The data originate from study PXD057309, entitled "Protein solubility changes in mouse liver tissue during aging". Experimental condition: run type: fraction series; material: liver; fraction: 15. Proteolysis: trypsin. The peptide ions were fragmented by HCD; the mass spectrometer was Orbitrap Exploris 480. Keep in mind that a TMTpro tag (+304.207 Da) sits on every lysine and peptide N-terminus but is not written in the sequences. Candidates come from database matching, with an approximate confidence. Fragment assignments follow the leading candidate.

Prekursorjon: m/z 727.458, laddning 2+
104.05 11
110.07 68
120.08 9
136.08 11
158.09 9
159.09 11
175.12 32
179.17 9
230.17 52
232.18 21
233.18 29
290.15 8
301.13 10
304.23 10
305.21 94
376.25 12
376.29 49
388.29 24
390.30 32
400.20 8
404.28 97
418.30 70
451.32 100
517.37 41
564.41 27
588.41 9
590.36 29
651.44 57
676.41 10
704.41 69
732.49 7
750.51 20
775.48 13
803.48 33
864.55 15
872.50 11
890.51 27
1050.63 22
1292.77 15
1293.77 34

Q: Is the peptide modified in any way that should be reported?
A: No, none to report.

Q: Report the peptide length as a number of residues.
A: Peptide length = 7 residues.

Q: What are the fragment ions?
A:
451.32 → y1 +K
564.41 → y2 +L
651.44 → y3 +S
750.51 → y4 +V
864.55 → y5 +N
1050.63 → y6 +W
404.28 → b1 +V
590.36 → b2 +W
704.41 → b3 +N
803.48 → b4 +V
890.51 → b5 +S
732.49 → y4-H2O
872.50 → b5-H2O
376.29 → a1
676.41 → a3
775.48 → a4
301.13 → WN internal
400.20 → WNV internal
159.09 → imm. W
305.21 → whole tag

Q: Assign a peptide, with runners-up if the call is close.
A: VWNVSLK
Est. probability: 99%

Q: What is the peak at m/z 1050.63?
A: The peak at m/z 1050.63 comes from y6, that is, the last 6 residues (WNVSLK), charge 1+.

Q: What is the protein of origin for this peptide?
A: E3 ubiquitin-protein ligase TRIM7 (Trim7, Q923T7), residues 310 to 316.